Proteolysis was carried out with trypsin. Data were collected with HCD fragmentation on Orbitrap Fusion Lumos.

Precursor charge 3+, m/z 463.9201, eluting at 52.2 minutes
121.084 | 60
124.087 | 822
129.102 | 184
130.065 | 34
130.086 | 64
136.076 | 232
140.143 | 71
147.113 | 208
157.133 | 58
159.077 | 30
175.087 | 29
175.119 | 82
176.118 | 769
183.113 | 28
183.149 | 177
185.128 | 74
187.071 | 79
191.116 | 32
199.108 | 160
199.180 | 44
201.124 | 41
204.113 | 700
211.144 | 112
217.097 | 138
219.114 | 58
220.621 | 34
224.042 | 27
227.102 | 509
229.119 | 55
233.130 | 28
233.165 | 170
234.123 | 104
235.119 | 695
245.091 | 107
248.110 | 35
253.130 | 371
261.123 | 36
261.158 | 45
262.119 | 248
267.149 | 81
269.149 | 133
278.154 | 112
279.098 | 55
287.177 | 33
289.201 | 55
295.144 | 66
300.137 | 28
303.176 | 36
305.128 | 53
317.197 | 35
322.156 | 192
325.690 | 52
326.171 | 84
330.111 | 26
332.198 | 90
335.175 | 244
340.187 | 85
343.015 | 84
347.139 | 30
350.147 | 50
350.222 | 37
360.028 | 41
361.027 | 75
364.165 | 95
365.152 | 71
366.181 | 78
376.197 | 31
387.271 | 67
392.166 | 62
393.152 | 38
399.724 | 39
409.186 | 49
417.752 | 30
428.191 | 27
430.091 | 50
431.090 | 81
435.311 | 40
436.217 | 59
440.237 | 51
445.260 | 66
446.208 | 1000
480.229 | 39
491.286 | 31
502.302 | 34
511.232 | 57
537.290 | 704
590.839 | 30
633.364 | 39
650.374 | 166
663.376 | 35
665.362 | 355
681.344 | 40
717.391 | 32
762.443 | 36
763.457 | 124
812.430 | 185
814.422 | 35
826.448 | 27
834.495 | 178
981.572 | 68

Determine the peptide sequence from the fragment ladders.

The precursor has m/z 463.9201 and charge 3+, which gives a neutral mass of 1388.738 Da.

y ladder from the C-terminus, baseline water + proton = 19.018:
y1 175.119: +156.101 = R
y2 303.176: +128.057 = Q
y3 440.237: +137.061 = H
y4 537.290: +97.053 = P
y5 650.374: +113.084 = L/I
y6 763.457: +113.083 = L/I
y7 834.495: +71.038 = A
y8 981.572: +147.077 = F
Last y -> MH+ (whole peptide): 408.17 = a gap, not read here

b series (read from the N-terminus; start 1.007, a proton):
b2 262.119: +261.112 = possibly F + N (order not shown)
b3 409.186: +147.067 = F

From these steps alone: [261.112 Da]FFALLPHQR. Each L may be isoleucine.

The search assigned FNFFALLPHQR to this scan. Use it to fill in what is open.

- FN: calculated 261.111, observed 261.112
The peptide's calculated mass is 1388.735 Da.

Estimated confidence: very strong
Ion assignments:
y1	175.119
y3^2	220.621
a2	234.123
b2-NH3	245.091
b2	262.119
y4^2	269.149
y2	303.176
y5^2	325.690
b3-NH3	392.166
b3	409.186
y7^2	417.752
y3	440.237
y8^2	491.286
y4	537.290
y5	650.374
y6	763.457
y7	834.495
y8	981.572